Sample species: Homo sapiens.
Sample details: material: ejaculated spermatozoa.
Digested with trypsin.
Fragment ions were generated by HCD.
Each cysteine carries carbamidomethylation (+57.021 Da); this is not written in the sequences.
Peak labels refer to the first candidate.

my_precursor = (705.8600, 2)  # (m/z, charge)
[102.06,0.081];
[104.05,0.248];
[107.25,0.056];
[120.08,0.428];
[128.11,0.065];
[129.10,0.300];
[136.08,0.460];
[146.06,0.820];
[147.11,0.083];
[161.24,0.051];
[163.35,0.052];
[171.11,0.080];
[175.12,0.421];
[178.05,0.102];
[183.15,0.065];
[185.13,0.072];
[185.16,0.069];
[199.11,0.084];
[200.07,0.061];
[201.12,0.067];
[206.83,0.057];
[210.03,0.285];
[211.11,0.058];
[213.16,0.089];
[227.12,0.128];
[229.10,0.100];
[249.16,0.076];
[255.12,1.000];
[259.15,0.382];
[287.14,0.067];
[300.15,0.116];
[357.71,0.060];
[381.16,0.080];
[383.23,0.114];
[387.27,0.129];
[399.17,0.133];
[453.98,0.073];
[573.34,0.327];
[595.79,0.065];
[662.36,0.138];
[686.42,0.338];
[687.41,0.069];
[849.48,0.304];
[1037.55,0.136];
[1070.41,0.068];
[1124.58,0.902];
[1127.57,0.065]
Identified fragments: {"175.12": "y1", "387.27": "y3", "573.34": "y5", "686.42": "y6", "849.48": "y7", "1037.55": "y9", "1124.58": "y10", "287.14": "b2", "146.06": "a1", "259.15": "a2", "171.11": "int LG", "185.16": "int IV-CO", "201.12": "int IS", "213.16": "int IV", "300.15": "int LGE", "102.06": "E immonium", "104.05": "M immonium", "136.08": "Y immonium"}
ID: (+42.01)-MISGMYLGEIVR
Probability correct: 0.99
Modified residues: acetylation on the N-terminus | Molecular formula: C62H103N15O18S2 | Precursor error: +0.5 ppm | Bond coverage: 7 of 11 | Neutral mass: 1409.705 Da